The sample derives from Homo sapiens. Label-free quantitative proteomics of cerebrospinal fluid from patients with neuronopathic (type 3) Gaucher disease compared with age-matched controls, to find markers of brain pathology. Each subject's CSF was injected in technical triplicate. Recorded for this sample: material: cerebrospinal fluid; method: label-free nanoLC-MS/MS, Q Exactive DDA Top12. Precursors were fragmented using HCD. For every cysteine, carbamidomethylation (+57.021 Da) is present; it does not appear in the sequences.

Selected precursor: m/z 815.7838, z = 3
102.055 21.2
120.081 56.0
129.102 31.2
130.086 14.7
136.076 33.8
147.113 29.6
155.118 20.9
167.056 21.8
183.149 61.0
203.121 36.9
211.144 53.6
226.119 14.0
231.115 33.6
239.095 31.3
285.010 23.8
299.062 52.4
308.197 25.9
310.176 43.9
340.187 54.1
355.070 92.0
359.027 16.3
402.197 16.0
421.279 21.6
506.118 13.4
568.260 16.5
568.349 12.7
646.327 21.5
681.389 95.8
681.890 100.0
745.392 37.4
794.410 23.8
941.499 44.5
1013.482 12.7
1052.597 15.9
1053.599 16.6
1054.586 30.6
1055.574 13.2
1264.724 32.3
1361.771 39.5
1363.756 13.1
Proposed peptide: VMLSSQVPLEPPLLFLLEEYK 0.99
Monoisotopic mass: 2444.3277 Da
Bond coverage: 10 of 20
Species: Homo sapiens
Order not fixed by the main ion series: V1-M2, L3-Q6, P8-E10, P12-L13, F15-L17
Fragment assignments: 147.113 (y1), 310.176 (y2), 568.260 (y4), 941.499 (y7), 1054.586 (y8), 1264.724 (y10), 1361.771 (y11), 681.389 (y11^2), 231.115 (b2), 646.327 (b6), 745.392 (b7), 129.102 (y1-H2O), 130.086 (y1-NH3), 203.121 (a2), 183.149 (internal-PL-CO), 211.144 (internal-PL), 308.197 (internal-PPL), 340.187 (internal-PLE), 402.197 (internal-SSQV), 421.279 (internal-PPLL), 568.349 (internal-PPLLF), 102.055 (Imm-E), 120.081 (Imm-F), 136.076 (Imm-Y), 681.890 (y11^2 M+1)